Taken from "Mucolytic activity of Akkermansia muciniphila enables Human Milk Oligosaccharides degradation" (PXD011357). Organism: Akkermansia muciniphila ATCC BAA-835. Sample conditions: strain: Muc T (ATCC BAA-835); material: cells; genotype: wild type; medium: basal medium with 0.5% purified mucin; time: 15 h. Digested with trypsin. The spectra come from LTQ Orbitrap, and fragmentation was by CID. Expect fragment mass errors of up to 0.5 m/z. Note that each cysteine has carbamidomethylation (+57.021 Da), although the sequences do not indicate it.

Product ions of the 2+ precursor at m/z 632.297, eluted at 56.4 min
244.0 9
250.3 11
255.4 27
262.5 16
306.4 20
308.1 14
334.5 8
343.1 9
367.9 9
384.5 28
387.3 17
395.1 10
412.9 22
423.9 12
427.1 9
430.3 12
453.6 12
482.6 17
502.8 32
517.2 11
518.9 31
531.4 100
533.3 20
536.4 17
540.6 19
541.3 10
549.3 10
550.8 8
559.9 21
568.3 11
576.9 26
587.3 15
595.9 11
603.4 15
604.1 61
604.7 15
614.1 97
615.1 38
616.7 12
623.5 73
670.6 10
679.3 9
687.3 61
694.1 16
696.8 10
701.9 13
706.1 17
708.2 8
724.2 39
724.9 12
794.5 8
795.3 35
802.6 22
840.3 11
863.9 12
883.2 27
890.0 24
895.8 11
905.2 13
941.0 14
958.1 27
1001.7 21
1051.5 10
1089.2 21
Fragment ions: [(687.3, "y5"), (724.2, "b6"), (794.5, "b7-NH3"), (623.5, "precursor-H2O++")]
First choice: DFSNLFSFMR (prob. 0.98)
PTMs: none
Elemental formula: C58H82N14O16S
Monoisotopic mass: 1262.5754 Da
Share of listed intensity explained: 13%
Neutral mass: 1262.579 Da